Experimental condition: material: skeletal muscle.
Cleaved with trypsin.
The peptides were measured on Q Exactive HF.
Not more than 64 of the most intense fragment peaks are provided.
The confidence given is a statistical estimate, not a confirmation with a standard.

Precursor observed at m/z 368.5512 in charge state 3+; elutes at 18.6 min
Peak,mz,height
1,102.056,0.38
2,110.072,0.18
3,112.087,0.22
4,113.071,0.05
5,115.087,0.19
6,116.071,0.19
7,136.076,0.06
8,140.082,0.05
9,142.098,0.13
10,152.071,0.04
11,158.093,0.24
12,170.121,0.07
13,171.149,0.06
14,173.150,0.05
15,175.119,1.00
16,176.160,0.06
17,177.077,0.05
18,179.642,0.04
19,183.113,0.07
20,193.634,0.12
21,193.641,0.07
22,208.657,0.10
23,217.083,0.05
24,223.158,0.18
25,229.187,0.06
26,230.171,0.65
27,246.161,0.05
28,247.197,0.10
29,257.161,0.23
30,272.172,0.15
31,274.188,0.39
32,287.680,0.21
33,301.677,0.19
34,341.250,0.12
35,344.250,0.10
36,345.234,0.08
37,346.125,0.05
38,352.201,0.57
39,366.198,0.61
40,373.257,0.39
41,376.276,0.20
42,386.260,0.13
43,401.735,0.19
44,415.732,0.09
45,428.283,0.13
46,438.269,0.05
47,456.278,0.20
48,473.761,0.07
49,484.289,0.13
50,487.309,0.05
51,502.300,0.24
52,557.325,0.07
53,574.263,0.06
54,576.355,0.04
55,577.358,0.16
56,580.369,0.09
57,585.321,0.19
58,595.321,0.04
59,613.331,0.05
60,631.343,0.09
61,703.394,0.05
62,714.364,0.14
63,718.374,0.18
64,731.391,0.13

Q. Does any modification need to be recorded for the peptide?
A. Yes. Mods: a TMT 6/10/11-plex tag on the N-terminus.

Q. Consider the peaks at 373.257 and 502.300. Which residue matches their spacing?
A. Spacing 129.043 -> glutamate (E), residue mass 129.043.

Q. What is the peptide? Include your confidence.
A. (+229.16)-RSEEVVR, confident, 99%

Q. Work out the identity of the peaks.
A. 175.119: y1; 274.188: y2; 373.257: y3; 502.300: y4; 631.343: y5; 718.374: y6; 193.641: b1 2+; 301.677: b3 2+; 731.391: b4; 366.198: b4 2+; 415.732: b5 2+; 158.093: y1-NH3; 257.161: y2-NH3; 484.289: y4-H2O; 613.331: y5-H2O; 456.278: b2-NH3; 585.321: b3-NH3; 714.364: b4-NH3; 703.394: a4; 217.083: internal-SE; 346.125: internal-SEE; 102.056: imm E; 112.087: imm R-NH3; 230.171: cleaved tag

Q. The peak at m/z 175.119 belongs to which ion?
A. m/z 175.119: y1, the last residue (R), charge 1+.

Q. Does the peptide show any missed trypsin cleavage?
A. 1 altogether: after R1.